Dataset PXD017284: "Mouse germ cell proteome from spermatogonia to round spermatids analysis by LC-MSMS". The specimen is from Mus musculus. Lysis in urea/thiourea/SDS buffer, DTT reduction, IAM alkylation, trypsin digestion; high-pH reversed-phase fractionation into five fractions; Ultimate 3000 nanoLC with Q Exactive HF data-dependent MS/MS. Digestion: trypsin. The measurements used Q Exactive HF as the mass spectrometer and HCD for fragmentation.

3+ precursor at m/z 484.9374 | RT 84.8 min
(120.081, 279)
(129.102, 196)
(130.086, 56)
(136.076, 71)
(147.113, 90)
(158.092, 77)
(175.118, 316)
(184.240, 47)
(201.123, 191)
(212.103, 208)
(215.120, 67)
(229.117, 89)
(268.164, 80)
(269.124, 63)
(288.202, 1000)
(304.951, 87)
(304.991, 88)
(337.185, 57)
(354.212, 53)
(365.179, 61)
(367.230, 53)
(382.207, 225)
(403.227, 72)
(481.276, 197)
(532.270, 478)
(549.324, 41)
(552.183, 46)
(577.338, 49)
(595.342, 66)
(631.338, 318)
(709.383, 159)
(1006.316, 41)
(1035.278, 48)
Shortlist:
1. NPGLVLDIVEDLR, very strong
Calculated mass: 1451.7984 Da
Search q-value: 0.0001
Protein: Deoxyhypusine synthase (Dhps, Q3TXU5)
Location: 252-264
Organism: Mus musculus
Neutral mass: 1451.790 Da
Order not fixed by the main ion series: N1-P2, L6-D7
Matched peaks: 158.092: y1-NH3; 175.118: y1; 201.123: int(LD-CO); 212.103: b2; 229.117: int(LD); 268.164: int(PGL); 269.124: b3; 288.202: y2; 354.212: a4; 365.179: b4-NH3; 367.230: int(PGLV); 382.207: b4; 403.227: y3; 481.276: b5; 532.270: y4; 595.342: int(PGLVLD); 631.338: y5; 709.383: b7